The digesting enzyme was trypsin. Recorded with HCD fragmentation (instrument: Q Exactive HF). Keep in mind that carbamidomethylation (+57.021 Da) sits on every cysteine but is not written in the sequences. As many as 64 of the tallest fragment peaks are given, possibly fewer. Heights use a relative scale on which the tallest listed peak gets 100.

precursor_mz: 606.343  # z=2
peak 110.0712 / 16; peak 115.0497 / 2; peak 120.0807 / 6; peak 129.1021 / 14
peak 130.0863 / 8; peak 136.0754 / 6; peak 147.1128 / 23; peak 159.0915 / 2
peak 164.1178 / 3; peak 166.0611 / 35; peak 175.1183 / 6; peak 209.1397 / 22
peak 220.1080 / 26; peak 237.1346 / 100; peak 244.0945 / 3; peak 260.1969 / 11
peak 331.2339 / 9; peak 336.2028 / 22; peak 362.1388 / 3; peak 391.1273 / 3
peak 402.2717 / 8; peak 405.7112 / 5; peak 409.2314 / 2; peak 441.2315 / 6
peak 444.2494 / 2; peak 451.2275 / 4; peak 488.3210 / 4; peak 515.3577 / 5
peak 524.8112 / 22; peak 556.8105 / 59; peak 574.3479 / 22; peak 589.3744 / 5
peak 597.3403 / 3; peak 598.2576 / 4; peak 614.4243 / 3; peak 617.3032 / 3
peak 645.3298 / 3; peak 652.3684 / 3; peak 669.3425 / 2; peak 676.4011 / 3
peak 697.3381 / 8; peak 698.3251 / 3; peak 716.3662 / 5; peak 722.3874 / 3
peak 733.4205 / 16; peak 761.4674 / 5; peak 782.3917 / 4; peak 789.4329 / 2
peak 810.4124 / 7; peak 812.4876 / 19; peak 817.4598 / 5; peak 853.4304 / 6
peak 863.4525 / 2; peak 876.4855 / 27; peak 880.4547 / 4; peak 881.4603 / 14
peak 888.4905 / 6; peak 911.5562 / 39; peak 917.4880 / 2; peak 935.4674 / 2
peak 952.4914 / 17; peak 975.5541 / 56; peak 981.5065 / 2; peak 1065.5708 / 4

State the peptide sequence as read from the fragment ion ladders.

The neutral mass calculated from the precursor m/z 606.343 and charge 2+ is 1210.671 Da.

Take water plus a proton (19.018) as the start and read the y series from the C-terminus:
y1 147.1128: +128.0950 = K
y2 260.1969: +113.0841 = L/I
y3 331.2339: +71.0370 = A
y4 402.2717: +71.0378 = A
y5 515.3577: +113.0860 = L/I
y6 614.4243: +99.0666 = V
y8 876.4855: +262.0612 = a mass that would fit D + M(+15.99), or M + M
y9 975.5541: +99.0686 = V
From the final y ion to the whole peptide (MH+): 236.12 = a mass that would fit H + V

Stepping through the b ions from the N-terminus, beginning from a proton (1.007):
b2 237.1346: +236.1273 = a mass that would fit H + V
b3 336.2028: +99.0682 = V
b4 451.2275: +115.0247 = D
b6 697.3381: +246.1106 = a mass that would fit M(+15.99) + V
b7 810.4124: +113.0743 = L/I
b8 881.4603: +71.0479 = A
b9 952.4914: +71.0311 = A
b10 1065.5708: +113.0794 = L/I
Final b -> MH+ less water: 128.10 = K

b 451.2275 plus y 614.4243 differs from the neutral mass plus two protons by 147.03 = M(+15.99)

Together the steps give [236.1273]VDM(+15.99)VLAALK, with each open stretch written as its mass. L = Leu or Ile.

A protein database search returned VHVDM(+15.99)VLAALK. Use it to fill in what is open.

VH weighs 236.127, for the gap of 236.1273.
The whole peptide comes to 1210.674 Da, against 1210.671 measured.

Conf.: almost certain, 99%
Ion assignments:
237.1346	b2
556.8105	y10²⁺
975.5541	y9
911.5562	y9-CH4SO
876.4855	y8
147.1128	y1
336.2028	b3
524.8112	y10-CH4SO²⁺
209.1397	a2
574.3479	parent-CH4SO²⁺
812.4876	y8-CH4SO
952.4914	b9
110.0712	imm(H)
881.4603	b8
129.1021	y1-H2O
260.1969	y2
331.2339	y3
402.2717	y4
130.0863	y1-NH3
697.3381	b6
810.4124	b7
441.2315	b8²⁺
888.4905	b9-CH4SO
817.4598	b8-CH4SO
515.3577	y5
405.7112	b7²⁺
451.2275	b4
1065.5708	b10
597.3403	parent-H2O²⁺
614.4243	y6
362.1388	VDM(+15.99) internal
863.4525	b8-H2O
669.3425	a6
Likely also present: GGEM(+15.99)VETLTM(+15.99)GSTSLIR, charge 3, m/z 605.29; its peaks: b2 115.0497, y1 175.1183, b3 244.0945, b4 391.1273, y4 488.3210, y6 676.4011, y7 733.4205, y8 880.4547, y9 981.5065